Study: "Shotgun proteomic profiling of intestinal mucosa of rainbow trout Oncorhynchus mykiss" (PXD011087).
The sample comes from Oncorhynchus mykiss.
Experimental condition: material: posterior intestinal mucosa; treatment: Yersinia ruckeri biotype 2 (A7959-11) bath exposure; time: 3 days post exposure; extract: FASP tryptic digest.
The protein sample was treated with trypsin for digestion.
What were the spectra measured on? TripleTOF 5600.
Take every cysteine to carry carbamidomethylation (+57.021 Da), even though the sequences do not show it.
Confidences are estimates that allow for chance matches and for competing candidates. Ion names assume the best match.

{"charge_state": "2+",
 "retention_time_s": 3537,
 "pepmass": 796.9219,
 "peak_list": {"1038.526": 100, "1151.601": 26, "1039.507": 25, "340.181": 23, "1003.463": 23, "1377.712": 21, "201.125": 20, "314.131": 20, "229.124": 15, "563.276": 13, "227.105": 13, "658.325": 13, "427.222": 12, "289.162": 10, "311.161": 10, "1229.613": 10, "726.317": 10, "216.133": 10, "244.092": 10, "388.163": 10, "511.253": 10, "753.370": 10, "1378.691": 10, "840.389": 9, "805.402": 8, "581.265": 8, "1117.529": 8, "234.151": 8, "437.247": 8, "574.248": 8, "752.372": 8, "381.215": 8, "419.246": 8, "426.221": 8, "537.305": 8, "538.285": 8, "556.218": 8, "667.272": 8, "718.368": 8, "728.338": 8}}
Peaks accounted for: 381.215 = y3 +FSK; 1038.526 = y9; 1151.601 = y10 +I; 1377.712 = y12 +PE; 216.133 = b2 +KS; 563.276 = y5-H2O; 511.253 = y9-NH3++; 537.305 = b5-H2O; 538.285 = b5-NH3; 427.222 = internal SPEI
Interpretation: KSPEIPVNFAEFSK, 90%
Modifications: none | Elemental formula: C74H113N17O22 | Share of listed intensity explained: 38% | Bond coverage: 4 of 13 | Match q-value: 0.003 | Organism: Oncorhynchus mykiss
Probable co-eluting peptide: VEVDPSTHGQFYGGDSYIILYNYHHGGR (4+, m/z 796.13): 289.162 = y3; 426.221 = y4; 840.389 = y7; 1229.613 = y10